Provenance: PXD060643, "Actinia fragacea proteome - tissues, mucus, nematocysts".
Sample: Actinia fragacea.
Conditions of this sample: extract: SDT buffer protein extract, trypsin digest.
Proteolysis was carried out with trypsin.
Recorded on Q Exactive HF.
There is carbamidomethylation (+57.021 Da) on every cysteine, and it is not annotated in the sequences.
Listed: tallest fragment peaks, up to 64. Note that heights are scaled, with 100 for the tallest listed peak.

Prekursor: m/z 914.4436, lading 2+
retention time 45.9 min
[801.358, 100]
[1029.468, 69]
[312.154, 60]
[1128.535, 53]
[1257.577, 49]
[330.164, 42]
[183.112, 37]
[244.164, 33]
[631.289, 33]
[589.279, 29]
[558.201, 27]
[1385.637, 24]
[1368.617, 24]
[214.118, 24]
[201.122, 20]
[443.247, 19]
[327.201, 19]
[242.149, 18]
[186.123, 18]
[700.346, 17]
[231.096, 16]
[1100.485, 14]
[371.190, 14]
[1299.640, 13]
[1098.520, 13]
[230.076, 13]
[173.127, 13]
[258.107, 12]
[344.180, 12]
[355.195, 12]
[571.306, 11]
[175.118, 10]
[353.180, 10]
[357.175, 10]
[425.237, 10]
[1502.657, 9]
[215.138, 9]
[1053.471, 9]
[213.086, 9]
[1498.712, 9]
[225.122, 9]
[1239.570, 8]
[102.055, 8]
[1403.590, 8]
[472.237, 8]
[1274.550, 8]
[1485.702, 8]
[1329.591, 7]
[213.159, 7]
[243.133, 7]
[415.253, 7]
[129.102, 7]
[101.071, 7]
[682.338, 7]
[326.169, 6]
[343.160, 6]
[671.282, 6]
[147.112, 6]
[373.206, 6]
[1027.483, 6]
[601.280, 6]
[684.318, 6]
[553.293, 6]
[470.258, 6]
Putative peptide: VTELQEVDLPDSEEPK
How sure: high
Elemental formula: C78H126N18O32
Calculated monoisotopic mass: 1826.8786 Da
Matched intensity: 79%
Backbone bonds with an ion: 11 of 15
Protein: Heterogeneous nuclear ribonucleoprotein U-like protein 1 (LOC116303734, A0A6P8IS67)
Position in protein: 264-279
Precursor neutral mass: 1826.873 Da
Annotation:
m/z 101.071: immonium Q
m/z 102.055: immonium E
m/z 129.102: y(1)-H2O
m/z 147.112: y(1)
m/z 173.127: a(2)
m/z 183.112: b(2)-H2O
m/z 201.122: b(2)
m/z 213.086: internal-PD
m/z 215.138: internal-EL-CO
m/z 225.122: internal-EL-H2O
m/z 231.096: internal-TE
m/z 242.149: internal-LQ
m/z 243.133: internal-EL
m/z 244.164: y(2)
m/z 258.107: internal-QE
m/z 312.154: b(3)-H2O
m/z 326.169: internal-DLP
m/z 330.164: b(3)
m/z 344.180: internal-TEL
m/z 353.180: internal-ELQ-H2O
m/z 355.195: y(3)-H2O
m/z 357.175: internal-QEV
m/z 371.190: internal-ELQ
m/z 373.206: y(3)
m/z 415.253: a(4)
m/z 425.237: b(4)-H2O
m/z 443.247: b(4)
m/z 470.258: internal-LQEV
m/z 472.237: internal-TELQ
m/z 553.293: b(5)-H2O
m/z 558.201: internal-PDSEE
m/z 571.306: b(5)
m/z 589.279: y(5)
m/z 682.338: b(6)-H2O
m/z 684.318: y(12)-H2O²⁺
m/z 700.346: b(6)
m/z 801.358: y(7)
m/z 1029.468: y(9)
m/z 1128.535: y(10)
m/z 1239.570: y(11)-H2O
m/z 1257.577: y(11)
m/z 1368.617: y(12)-NH3
m/z 1385.637: y(12)
m/z 1498.712: y(13)